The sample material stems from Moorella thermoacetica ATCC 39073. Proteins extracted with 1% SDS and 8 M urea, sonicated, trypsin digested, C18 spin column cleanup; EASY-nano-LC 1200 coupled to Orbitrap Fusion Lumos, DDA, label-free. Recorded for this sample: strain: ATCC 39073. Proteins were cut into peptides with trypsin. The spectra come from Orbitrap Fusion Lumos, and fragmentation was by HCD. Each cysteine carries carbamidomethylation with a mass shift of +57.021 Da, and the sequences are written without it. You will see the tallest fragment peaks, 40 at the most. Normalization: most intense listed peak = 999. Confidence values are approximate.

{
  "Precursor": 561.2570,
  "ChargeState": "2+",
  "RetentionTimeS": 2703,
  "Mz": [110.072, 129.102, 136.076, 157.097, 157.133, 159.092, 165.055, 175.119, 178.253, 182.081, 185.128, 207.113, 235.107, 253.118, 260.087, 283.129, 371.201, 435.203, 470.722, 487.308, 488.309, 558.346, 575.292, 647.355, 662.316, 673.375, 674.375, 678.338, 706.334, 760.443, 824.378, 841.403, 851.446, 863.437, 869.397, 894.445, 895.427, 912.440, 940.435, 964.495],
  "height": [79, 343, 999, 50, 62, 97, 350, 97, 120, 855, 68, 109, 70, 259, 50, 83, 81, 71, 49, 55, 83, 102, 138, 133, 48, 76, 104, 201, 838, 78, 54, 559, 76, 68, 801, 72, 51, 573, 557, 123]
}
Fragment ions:
182.081,y(1)
253.118,y(2)
575.292,b(5)
706.334,b(6)
869.397,b(7)
435.203,b(7) 2+
940.435,b(8)
470.722,b(8) 2+
235.107,y(2)-H2O
678.338,a(6)
841.403,a(7)
912.440,a(8)
136.076,immonium Y
First choice: RPYGTMYAY - 0.99
Modifications: none
Chemical formula: C52H72N12O14S
Theoretical neutral mass: 1120.5012 Da
Error: -1.5 ppm
Matched intensity: 69%
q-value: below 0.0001